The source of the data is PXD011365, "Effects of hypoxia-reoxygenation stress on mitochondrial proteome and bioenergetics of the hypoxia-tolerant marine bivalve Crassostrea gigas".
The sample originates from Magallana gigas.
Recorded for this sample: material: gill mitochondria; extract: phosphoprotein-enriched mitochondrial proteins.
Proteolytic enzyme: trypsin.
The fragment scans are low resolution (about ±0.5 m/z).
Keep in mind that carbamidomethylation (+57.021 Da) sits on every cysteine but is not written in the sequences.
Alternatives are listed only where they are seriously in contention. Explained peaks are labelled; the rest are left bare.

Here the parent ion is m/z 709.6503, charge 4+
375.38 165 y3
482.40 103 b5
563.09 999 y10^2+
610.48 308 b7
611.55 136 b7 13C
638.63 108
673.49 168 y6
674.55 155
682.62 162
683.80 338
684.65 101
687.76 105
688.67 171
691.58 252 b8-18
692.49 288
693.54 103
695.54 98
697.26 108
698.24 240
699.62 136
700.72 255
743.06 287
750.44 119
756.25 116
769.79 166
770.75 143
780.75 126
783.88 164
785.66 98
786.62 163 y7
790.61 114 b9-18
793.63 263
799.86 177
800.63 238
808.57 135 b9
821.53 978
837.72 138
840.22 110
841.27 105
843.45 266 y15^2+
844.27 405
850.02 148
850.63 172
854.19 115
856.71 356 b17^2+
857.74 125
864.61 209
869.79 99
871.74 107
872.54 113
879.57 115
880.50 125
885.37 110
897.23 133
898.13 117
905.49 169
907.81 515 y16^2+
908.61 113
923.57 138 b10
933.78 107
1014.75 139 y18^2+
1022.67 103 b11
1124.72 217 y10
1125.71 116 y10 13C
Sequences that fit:
  VVAVIGAVVDVQFDDALPQILNALEVK (strong)
Calculated mass: 2834.5793 Da
Precursor error: -2.6 ppm
Intensity explained: 35%
Measured neutral mass: 2834.572 Da
Residues whose order the peaks leave open: V1-I5, G6-A7, F13-L17, P18-I20, N22-L24, E25-K27